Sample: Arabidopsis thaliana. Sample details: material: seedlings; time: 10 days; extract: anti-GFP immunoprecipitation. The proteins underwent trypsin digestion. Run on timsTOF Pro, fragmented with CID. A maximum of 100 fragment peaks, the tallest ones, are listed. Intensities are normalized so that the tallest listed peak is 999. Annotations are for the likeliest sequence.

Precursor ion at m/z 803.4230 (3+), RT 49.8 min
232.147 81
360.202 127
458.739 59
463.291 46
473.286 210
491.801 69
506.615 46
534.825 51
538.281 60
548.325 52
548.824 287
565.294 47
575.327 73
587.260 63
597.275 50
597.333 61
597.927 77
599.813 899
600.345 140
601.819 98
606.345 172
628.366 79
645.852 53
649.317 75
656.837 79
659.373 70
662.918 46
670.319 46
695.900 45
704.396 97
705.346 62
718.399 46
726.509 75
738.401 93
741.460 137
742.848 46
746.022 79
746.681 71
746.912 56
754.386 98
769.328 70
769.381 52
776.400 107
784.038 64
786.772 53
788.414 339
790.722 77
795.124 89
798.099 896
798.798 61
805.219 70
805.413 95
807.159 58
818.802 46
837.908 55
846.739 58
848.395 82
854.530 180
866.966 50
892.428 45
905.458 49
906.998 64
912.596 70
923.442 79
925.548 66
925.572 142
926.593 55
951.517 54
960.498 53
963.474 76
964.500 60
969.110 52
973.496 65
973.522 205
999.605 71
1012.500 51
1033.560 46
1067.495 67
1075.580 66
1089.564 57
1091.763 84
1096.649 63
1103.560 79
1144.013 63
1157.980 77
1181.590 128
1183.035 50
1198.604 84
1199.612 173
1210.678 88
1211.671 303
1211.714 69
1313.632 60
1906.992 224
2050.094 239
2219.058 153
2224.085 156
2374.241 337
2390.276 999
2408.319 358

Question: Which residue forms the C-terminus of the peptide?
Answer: It is arginine (R).

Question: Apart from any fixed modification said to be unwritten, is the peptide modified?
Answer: No.

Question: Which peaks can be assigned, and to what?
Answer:
232.147 → y2 +GR
360.202 → y3 +Q
473.286 → y4 +L
659.373 → y5 +W
788.414 → y6 +E
458.739 → y7^2 +Q
973.496 → y8 +G
1198.604 → y10 +PQ
599.813 → y10^2
656.837 → y11^2 +N
964.500 → y17^2
628.366 → b5
741.460 → b6 +L
854.530 → b7 +I
925.572 → b8 +A
463.291 → b8^2
491.801 → b9^2 +G
1096.649 → b10 +N
548.824 → b10^2
1210.678 → b11 +N
718.399 → b13^2 +PQ
746.912 → b14^2 +G
1181.590 → y10-NH3
705.346 → y12-NH3^2
769.381 → y14-NH3^2
597.333 → b11-NH3^2
645.852 → b12-NH3^2
738.401 → b14-NH3^2
866.966 → b16-NH3^2

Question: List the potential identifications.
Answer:
- NLRPFLIAGNNPQGQEWLQGR | 99%

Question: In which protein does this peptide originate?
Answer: 12S seed storage protein CRB (CRB, P15456), residues 180 to 200.

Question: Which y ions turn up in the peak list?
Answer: y2, y3, y4, y5, y6, y7, y8, y10, y11 and y17.

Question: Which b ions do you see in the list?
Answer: b5, b6, b7, b8, b9, b10, b11, b13 and b14.